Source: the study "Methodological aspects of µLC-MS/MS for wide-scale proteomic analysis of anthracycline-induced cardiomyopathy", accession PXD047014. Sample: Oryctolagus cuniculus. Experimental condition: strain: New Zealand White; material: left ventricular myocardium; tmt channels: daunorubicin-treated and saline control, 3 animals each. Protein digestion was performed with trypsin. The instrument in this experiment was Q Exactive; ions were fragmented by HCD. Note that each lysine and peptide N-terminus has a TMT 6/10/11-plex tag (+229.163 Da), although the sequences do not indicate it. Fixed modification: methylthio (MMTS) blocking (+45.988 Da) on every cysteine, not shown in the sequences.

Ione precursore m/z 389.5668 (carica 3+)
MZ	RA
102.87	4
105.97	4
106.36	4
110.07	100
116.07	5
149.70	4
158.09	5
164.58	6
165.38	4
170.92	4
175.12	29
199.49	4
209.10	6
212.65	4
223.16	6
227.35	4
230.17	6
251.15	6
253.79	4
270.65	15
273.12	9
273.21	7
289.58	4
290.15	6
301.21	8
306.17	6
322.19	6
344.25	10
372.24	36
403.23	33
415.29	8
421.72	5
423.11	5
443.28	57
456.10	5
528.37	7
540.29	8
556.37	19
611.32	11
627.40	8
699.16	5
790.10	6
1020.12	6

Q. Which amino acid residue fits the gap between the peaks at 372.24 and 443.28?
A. Observed difference: 71.04. Matching residue: alanine (A). Residue mass: 71.04.

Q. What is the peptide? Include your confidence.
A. AAALAHLDR (99%)

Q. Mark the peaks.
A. 110.07 immonium H, 443.28 b3+, 372.24 b2+, 403.23 y3+, 175.12 y1+, 556.37 b4+, 270.65 y4++, 611.32 y5+, 344.25 a2+, 273.12 y2-NH3+, 301.21 b1+, 627.40 b5+, 540.29 y4+, 415.29 a3+, 273.21 a1+, 528.37 a4+, 322.19 int LAH, 290.15 y2+, 223.16 int HL-CO, 209.10 int AH, 306.17 y5++, 251.15 int HL, 230.17 tag ion, 158.09 y1-NH3+

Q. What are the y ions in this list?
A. y1, y2, y3, y4 and y5.

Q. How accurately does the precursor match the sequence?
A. The theoretical value, m/z 389.5663, yields a relative error of +1.3 ppm.

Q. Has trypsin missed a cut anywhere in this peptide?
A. None were missed.

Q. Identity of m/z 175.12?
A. m/z 175.12 is labelled y1+, which refers to the last residue (R), charge 1+.